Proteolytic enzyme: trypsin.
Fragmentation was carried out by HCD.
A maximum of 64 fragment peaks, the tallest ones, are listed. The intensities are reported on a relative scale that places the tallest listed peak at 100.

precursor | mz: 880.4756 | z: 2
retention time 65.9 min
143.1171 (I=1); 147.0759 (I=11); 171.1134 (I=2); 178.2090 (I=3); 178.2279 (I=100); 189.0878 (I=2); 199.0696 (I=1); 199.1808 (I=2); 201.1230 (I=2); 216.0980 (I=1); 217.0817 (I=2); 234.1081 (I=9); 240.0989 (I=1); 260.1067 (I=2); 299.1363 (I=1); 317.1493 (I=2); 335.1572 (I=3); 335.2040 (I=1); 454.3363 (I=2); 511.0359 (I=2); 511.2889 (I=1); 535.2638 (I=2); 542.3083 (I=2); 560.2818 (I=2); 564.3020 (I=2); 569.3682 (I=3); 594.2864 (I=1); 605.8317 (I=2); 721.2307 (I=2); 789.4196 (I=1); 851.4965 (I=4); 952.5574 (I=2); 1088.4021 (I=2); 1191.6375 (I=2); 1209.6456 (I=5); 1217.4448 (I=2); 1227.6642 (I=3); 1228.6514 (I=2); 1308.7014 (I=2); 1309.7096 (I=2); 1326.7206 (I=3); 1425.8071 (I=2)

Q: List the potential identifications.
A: {"KLIVDPNATSTSVVTSQ": "almost certain, 99%"}

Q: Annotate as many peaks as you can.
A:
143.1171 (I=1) ?; 147.0759 (I=11) y1; 171.1134 (I=2) ?; 178.2090 (I=3) ?; 178.2279 (I=100) ?; 189.0878 (I=2) ?; 199.0696 (I=1) ?; 199.1808 (I=2) ?; 201.1230 (I=2) ?; 216.0980 (I=1) y2-H2O; 217.0817 (I=2) y2-NH3; 234.1081 (I=9) y2; 240.0989 (I=1) ?; 260.1067 (I=2) ?; 299.1363 (I=1) ?; 317.1493 (I=2) y3-H2O; 335.1572 (I=3) y3; 335.2040 (I=1) ?; 454.3363 (I=2) b4; 511.0359 (I=2) ?; 511.2889 (I=1) b10-H2O²⁺; 535.2638 (I=2) ?; 542.3083 (I=2) ?; 560.2818 (I=2) ?; 564.3020 (I=2) ?; 569.3682 (I=3) b5; 594.2864 (I=1) ?; 605.8317 (I=2) ?; 721.2307 (I=2) ?; 789.4196 (I=1) ?; 851.4965 (I=4) b8; 952.5574 (I=2) b9; 1088.4021 (I=2) ?; 1191.6375 (I=2) ?; 1209.6456 (I=5) b12-H2O; 1217.4448 (I=2) ?; 1227.6642 (I=3) b12; 1228.6514 (I=2) ?; 1308.7014 (I=2) b13-H2O; 1309.7096 (I=2) b13-NH3; 1326.7206 (I=3) b13; 1425.8071 (I=2) b14

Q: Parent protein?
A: Ubinuclein-1 (UBN1, Q8RX78), residues 591 to 607; it is shared, with other genes numbering 4.

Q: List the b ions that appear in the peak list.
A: b4, b5, b8, b9, b12, b13 and b14.

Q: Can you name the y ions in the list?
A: y1, y2 and y3.

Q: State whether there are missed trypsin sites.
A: Missed after K1; count 1.